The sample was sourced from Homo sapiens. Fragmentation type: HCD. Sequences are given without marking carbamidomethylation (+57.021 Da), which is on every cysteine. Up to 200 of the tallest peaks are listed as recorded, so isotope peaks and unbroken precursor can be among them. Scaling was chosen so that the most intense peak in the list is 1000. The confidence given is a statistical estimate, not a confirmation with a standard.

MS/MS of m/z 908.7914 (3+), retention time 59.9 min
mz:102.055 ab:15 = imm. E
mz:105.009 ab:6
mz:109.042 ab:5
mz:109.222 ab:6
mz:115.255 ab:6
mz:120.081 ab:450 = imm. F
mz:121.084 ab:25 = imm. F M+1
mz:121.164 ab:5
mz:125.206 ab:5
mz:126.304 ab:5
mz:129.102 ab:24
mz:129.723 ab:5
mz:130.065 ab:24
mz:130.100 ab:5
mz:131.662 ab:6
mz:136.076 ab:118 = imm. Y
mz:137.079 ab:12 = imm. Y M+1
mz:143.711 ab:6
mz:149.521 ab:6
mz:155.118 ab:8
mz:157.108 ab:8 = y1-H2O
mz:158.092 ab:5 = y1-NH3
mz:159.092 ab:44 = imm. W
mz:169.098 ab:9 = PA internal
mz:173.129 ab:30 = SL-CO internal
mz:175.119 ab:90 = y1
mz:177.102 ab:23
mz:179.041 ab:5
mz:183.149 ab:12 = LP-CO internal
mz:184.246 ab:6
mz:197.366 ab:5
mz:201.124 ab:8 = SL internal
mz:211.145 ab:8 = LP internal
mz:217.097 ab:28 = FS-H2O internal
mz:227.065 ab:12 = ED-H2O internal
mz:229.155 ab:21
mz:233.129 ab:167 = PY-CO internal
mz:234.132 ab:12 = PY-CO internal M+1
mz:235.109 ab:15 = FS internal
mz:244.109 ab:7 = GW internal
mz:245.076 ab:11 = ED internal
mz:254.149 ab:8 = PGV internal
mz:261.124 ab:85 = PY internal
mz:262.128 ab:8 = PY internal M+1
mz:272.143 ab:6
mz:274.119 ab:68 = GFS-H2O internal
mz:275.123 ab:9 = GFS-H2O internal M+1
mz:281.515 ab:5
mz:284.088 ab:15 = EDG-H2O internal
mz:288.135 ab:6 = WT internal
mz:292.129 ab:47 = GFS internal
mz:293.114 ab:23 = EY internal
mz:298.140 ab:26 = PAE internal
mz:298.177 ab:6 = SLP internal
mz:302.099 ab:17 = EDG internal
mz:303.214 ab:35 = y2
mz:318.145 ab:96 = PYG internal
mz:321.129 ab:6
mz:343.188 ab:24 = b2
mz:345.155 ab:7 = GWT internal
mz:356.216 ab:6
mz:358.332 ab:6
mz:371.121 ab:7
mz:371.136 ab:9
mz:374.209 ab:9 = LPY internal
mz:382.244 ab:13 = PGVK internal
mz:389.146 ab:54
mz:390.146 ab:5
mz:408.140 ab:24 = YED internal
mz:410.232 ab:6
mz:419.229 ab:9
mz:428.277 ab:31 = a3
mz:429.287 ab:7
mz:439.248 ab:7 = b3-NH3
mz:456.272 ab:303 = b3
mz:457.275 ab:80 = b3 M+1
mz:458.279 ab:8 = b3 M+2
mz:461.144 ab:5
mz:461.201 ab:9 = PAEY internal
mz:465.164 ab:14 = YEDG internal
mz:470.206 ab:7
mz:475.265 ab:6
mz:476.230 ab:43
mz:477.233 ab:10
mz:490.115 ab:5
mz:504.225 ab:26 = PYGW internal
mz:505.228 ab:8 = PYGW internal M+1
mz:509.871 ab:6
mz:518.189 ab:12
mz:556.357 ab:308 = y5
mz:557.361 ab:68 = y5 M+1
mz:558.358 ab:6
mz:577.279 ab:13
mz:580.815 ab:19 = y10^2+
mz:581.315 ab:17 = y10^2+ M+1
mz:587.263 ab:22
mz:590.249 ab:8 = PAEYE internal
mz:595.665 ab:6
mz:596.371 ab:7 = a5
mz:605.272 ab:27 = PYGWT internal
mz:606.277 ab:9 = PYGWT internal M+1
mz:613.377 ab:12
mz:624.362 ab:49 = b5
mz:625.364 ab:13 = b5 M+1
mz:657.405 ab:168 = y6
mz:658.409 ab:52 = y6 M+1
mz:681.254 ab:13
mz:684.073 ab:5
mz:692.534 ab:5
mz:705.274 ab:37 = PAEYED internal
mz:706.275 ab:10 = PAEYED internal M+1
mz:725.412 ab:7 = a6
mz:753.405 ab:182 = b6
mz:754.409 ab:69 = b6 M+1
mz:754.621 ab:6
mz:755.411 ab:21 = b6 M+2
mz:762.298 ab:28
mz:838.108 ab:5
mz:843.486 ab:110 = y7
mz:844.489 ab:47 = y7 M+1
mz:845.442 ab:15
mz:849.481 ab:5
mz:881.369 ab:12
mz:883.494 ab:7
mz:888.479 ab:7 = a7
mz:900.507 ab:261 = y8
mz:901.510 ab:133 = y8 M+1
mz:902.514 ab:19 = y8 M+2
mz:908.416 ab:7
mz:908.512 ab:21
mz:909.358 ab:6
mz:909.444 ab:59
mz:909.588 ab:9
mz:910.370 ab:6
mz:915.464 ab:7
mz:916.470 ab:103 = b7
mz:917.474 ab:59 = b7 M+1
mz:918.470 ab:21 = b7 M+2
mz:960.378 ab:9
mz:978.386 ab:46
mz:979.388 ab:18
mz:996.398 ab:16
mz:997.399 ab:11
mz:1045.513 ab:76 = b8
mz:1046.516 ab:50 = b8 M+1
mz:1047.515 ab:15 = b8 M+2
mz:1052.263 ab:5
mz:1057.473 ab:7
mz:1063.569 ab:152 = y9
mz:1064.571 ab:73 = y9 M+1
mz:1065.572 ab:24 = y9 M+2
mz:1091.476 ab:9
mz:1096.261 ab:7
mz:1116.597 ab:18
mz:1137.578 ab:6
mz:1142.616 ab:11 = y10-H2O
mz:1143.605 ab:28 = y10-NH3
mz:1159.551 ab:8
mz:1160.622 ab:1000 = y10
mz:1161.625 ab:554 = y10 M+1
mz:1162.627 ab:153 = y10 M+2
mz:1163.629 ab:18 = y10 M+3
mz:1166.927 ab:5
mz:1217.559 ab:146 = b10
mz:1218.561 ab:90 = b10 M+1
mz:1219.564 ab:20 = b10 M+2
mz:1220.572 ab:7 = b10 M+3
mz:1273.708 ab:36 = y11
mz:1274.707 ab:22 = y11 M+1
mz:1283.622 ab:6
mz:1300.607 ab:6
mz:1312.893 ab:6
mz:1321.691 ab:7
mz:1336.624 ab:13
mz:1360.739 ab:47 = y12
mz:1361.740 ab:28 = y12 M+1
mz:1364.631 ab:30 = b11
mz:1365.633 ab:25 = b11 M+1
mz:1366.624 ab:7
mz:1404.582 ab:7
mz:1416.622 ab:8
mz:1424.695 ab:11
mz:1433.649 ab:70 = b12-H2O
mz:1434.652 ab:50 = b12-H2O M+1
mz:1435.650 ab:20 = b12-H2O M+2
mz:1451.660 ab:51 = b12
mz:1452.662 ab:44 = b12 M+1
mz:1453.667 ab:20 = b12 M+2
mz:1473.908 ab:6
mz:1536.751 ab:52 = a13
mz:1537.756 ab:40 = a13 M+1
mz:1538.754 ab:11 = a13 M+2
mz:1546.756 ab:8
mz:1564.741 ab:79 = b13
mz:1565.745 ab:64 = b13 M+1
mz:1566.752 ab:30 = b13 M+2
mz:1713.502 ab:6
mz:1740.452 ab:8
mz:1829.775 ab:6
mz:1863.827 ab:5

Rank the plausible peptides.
{"RWLPAEYEDGFSLPYGWTPGVKR": "99%"}